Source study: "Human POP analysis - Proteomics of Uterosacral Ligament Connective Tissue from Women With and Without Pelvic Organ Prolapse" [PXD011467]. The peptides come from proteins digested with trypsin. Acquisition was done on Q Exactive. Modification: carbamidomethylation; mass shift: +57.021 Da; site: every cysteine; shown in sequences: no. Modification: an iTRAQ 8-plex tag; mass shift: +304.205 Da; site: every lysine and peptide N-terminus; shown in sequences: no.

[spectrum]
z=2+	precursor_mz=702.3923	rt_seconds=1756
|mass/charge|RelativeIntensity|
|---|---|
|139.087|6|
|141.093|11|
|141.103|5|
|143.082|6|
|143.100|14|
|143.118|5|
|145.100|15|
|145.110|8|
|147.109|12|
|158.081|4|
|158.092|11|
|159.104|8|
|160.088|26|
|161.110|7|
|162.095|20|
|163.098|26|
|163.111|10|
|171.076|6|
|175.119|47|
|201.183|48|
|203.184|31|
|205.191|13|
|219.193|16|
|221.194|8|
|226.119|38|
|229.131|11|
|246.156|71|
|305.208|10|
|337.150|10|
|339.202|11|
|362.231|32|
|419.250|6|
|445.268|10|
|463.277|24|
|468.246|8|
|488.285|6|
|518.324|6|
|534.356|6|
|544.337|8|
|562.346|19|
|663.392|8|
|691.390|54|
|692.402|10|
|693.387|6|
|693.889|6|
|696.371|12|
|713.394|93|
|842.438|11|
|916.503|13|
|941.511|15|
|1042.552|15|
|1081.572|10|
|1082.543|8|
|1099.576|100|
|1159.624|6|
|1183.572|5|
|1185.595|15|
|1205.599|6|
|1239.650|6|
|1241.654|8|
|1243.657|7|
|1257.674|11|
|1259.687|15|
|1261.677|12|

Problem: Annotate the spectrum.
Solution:
- 713.394: y6
- 246.156: y2
- 691.390: b4
- 175.119: y1
- 226.119: internal PQ
- 362.231: b1
- 463.277: b2
- 562.346: b3
- 1042.552: y9
- 941.511: y8
- 916.503: b6
- 696.371: y6-NH3
- 339.202: internal PQL
- 842.438: y7
- 158.092: y1-NH3
- 229.131: y2-NH3
- 445.268: b2-H2O
- 544.337: b3-H2O
- 468.246: internal EPQL
- 693.889: prec-NH3++
- 534.356: a3
- 693.387: prec-H2O++
- 488.285: y4

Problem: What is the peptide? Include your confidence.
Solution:
  GTVEPQLEAR (0.99)

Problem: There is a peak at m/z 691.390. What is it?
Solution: m/z 691.390, ion b4, the first 4 residues (GTVE), charge 1+.